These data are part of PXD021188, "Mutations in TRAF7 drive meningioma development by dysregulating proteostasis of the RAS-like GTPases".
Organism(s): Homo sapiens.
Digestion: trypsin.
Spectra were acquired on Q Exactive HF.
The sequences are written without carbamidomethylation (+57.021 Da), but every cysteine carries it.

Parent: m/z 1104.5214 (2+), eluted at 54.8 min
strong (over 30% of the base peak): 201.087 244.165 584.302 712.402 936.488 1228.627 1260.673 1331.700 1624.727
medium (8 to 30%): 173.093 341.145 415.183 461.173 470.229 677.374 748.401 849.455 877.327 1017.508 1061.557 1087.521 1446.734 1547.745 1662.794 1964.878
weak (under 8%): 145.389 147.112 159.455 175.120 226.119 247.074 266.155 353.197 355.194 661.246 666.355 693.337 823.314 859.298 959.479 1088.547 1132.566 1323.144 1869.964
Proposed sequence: AEVDMDTDAPQVSHKPGGEPK
Probability correct: 99%
Alternatives: none
PTMs: none
Chemical formula: C92H146N26O35S
Precursor mass error: +5.3 ppm
Backbone bonds with an ion: 13 of 20
Protein's organism: Homo sapiens
Observed mass: 2207.028 Da
Order not shown by the fragments: A1-E2, V3-D4, P10-V12, P16-E19
Fragment annotation:
  147.112 y1
  173.093 a2
  201.087 b2
  226.119 internal PQ
  244.165 y2
  247.074 internal DM
  341.145 internal PGGE
  355.194 y3-H2O
  415.183 b4
  461.173 internal VDMD
  470.229 y5-NH3
  584.302 y6
  661.246 b6
  666.355 y13++
  677.374 internal PQVSHK
  712.402 y7
  849.455 y8
  859.298 b8-H2O
  877.327 b8
  936.488 y9
  1260.673 y12
  1331.700 y13
  1446.734 y14
  1624.727 b15
  1662.794 y16
  1964.878 b19